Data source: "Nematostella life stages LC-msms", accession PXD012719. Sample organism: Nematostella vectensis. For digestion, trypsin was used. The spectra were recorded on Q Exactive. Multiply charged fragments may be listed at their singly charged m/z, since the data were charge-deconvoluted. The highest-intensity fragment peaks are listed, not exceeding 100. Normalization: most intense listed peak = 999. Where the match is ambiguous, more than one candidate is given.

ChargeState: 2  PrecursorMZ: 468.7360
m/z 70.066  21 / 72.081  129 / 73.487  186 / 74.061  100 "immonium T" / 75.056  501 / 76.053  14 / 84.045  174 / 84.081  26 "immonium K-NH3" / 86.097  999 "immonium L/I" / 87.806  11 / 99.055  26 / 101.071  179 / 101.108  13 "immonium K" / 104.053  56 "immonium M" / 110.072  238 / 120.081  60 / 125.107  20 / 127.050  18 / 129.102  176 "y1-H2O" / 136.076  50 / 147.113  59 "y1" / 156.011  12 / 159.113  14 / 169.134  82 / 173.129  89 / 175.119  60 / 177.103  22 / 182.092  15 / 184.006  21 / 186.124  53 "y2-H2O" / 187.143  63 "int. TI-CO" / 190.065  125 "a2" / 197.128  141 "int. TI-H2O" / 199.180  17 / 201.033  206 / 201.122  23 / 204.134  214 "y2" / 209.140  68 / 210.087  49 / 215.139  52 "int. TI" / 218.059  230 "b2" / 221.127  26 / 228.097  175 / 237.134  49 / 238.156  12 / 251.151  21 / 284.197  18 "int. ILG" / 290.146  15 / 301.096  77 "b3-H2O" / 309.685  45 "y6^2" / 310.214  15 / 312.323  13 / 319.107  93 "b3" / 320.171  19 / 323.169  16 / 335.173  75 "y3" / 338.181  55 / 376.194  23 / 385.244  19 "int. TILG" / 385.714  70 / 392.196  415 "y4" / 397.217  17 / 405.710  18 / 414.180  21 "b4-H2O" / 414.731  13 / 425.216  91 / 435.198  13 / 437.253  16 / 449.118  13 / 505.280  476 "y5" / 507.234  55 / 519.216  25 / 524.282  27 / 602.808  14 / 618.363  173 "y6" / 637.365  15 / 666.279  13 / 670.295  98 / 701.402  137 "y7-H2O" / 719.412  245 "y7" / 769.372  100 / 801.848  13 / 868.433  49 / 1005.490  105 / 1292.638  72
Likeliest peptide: GC[Carbamidomethyl]TILGMGK
Reliability: 99%
Runners-up: none found
Modifications: carbamidomethylation on C2; Monoisotopic mass: 935.4569 Da; Error: +0.6 ppm; Explained intensity: 53%; Bond coverage: 7 of 8; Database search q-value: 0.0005; Measured neutral mass: 935.457 Da; Residues the ladder does not order: G1-C2